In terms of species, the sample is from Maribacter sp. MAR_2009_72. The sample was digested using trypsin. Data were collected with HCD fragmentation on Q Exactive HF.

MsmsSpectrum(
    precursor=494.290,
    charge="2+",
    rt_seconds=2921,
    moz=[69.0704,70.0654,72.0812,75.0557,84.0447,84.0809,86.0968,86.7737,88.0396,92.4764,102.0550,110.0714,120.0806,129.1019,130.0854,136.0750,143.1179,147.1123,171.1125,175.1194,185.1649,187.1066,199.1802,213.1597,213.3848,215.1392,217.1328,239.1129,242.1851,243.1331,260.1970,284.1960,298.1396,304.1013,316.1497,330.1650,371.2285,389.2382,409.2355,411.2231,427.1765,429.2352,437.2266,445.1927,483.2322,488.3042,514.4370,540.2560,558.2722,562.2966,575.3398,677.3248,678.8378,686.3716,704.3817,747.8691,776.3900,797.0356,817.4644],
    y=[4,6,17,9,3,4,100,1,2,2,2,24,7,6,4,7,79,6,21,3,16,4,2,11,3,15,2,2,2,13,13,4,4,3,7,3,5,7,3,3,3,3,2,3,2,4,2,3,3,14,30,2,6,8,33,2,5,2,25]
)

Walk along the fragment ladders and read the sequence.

The precursor has m/z 494.290 and charge 2+, which gives a neutral mass of 986.565 Da.

y series, C-terminal residue first, counted from water plus a proton (19.018):
y1 147.1123: +128.0945 = K
y2 260.1970: +113.0847 = L/I
y3 389.2382: +129.0412 = E
y4 488.3042: +99.0660 = V
y5 575.3398: +87.0356 = S
y6 704.3817: +129.0419 = E
y7 817.4644: +113.0827 = L/I
From the end of the y ladder to the whole peptide (MH+): 170.11 = a gap, perhaps A + V, or G + L/I

b ions: N-terminus first, starting mass one proton (1.007):
b2 171.1125: +170.1052 = a gap, perhaps A + V, or G + L/I
b3 284.1960: +113.0835 = L/I

From these steps alone: [170.1052 Da]LESVELK. L is written for L/I.

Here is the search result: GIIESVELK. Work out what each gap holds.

170.1052 Da is GI, whose residues add up to 170.106.
Its calculated mass is 986.565 Da, and the precursor gives 986.565.

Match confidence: 0.99
Fragment ions: 147.1123 is y1, 260.1970 is y2, 389.2382 is y3, 488.3042 is y4, 575.3398 is y5, 704.3817 is y6, 817.4644 is y7, 409.2355 is y7^2, 171.1125 is b2, 284.1960 is b3, 129.1019 is y1-18, 130.0854 is y1-17, 242.1851 is y2-18, 371.2285 is y3-18, 686.3716 is y6-18, 143.1179 is a2, 187.1066 is internal SV, 215.1392 is internal IE-28, 243.1331 is internal IE, 298.1396 is internal ESV-18, 316.1497 is internal ESV, 330.1650 is internal IES, 429.2352 is internal IESV, 445.1927 is internal ESVE, 72.0812 is immonium V, 84.0447 is immonium E-18, 84.0809 is immonium K-17, 86.0968 is immonium L/I, 102.0550 is immonium E